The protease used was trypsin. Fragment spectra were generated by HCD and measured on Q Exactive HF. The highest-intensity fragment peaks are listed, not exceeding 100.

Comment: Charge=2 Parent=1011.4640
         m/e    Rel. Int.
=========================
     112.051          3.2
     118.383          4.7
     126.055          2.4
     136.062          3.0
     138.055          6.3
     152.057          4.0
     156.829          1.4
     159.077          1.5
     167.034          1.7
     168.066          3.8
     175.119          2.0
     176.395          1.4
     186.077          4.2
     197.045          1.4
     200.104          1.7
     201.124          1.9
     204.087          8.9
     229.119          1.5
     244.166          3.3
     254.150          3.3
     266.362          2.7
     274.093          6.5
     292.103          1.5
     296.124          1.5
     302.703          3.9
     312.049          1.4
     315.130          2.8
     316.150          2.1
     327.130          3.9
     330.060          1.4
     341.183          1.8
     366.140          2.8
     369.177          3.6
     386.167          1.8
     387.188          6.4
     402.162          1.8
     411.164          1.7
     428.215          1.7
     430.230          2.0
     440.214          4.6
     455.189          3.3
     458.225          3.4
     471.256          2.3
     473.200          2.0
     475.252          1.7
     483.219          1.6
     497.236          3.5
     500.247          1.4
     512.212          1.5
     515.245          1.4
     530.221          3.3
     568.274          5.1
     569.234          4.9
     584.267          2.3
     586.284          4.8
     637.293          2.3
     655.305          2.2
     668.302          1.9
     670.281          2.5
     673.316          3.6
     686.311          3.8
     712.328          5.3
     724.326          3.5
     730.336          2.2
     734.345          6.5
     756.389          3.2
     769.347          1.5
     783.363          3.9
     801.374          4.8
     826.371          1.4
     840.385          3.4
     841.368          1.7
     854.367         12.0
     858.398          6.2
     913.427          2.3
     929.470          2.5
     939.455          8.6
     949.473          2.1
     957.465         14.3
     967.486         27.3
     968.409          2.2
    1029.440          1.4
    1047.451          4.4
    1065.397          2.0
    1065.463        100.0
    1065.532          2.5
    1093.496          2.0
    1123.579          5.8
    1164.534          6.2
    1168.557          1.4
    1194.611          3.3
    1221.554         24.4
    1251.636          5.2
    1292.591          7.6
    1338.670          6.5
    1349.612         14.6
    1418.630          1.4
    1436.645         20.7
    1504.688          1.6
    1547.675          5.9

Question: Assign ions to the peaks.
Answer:
| m/z | ion |
|---|---|
| 244.166 | y2 +PK |
| 411.164 | y3 +S(+79.97) |
| 569.234 | y5 +SA |
| 670.281 | y6 +T |
| 854.367 | y8 +PS |
| 968.409 | y9 +N |
| 1065.463 | y10 +P |
| 1164.534 | y11 +V |
| 1221.554 | y12 +G |
| 1292.591 | y13 +A |
| 1349.612 | y14 +G |
| 1436.645 | y15 +S |
| 159.077 | b2 +AS |
| 387.188 | b4 +ID |
| 458.225 | b5 +A |
| 586.284 | b6 +Q |
| 673.316 | b7 +S |
| 730.336 | b8 +G |
| 801.374 | b9 +A |
| 858.398 | b10 +G |
| 957.465 | b11 +V |
| 1168.557 | b13 +PN |
| 471.256 | y5-H3PO4 |
| 756.389 | y8-H3PO4 |
| 967.486 | y10-H3PO4 |
| 1047.451 | y10-H2O |
| 1123.579 | y12-H3PO4 |
| 1194.611 | y13-H3PO4 |
| 1251.636 | y14-H3PO4 |
| 1338.670 | y15-H3PO4 |
| 1418.630 | y15-H2O |
| 1547.675 | y16-NH3 |
| 254.150 | b3-H2O |
| 369.177 | b4-H2O |
| 440.214 | b5-H2O |
| 568.274 | b6-H2O |
| 655.305 | b7-H2O |
| 712.328 | b8-H2O |
| 783.363 | b9-H2O |
| 840.385 | b10-H2O |
| 841.368 | b10-NH3 |
| 939.455 | b11-H2O |
| 430.230 | a5 |
| 929.470 | a11 |
| 200.104 | int AQ |
| 201.124 | int SI |
| 229.119 | int ID |
| 315.130 | int DAQ |
| 316.150 | int SID |
| 402.162 | int DAQS |
| 428.215 | int IDAQ |
| 497.236 | int PNPST |
| 584.267 | int PNPSTS |

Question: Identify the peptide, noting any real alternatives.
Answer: ASIDAQSGAGVPNPSTSAS(+79.97)PK (almost certain)

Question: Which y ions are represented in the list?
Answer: y2, y3, y5, y6, y8, y9, y10, y11, y12, y13, y14 and y15.

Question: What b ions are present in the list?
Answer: b2, b4, b5, b6, b7, b8, b9, b10, b11 and b13.

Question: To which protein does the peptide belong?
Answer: NAD-dependent protein deacetylase sirtuin-2 (SIRT2, Q8IXJ6), residues 350 to 370.